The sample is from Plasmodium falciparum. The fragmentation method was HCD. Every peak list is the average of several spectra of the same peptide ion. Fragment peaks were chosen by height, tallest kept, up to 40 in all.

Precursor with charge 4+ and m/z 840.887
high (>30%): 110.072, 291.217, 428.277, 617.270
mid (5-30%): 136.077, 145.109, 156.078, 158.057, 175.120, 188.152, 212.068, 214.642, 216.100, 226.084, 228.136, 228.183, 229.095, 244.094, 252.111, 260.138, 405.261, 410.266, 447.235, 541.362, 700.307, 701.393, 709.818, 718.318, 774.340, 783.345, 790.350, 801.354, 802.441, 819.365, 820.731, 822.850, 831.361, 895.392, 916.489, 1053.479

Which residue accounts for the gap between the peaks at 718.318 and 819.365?
Measured gap 101.047 versus residue mass 101.048: a match to threonine (T).

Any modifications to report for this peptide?
Yes, list an iTRAQ 4-plex tag on the N-terminus, carbamidomethylation on C23 and an iTRAQ 4-plex tag on K26.

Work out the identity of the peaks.
291.22 → y1 +K[iTRAQ4plex]
428.28 → y2 +H
214.64 → y2++
541.36 → y3 +I
701.39 → y4 +C[Carbamidomethyl]
802.44 → y5 +T
916.49 → y6 +N
260.14 → b1 +[iTRAQ4plex]-D
617.27 → b4 +QND
718.32 → b5 +T
819.37 → b6 +T
1053.48 → b8 +PH
709.82 → b11++ +HNN
774.34 → b12++ +E
831.36 → b13++ +N
895.39 → b14++ +Q
410.27 → y2-H2O
700.31 → b5-H2O
801.35 → b6-H2O
822.85 → b13-NH3++
216.10 → int(NT)
226.08 → int(NE-H2O)
228.14 → int(NL)
229.10 → int(NN)
244.09 → int(NE)
252.11 → int(HN)
110.07 → immonium H
145.11 → tag ion

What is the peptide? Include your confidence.
[iTRAQ4plex]-DQNDTTPHHNNENQNEQGNLNTC[Carbamidomethyl]IHK[iTRAQ4plex]
Confidence: confident
Runners-up: n/a

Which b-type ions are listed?
b1, b4, b5, b6, b8, b11, b12, b13 and b14.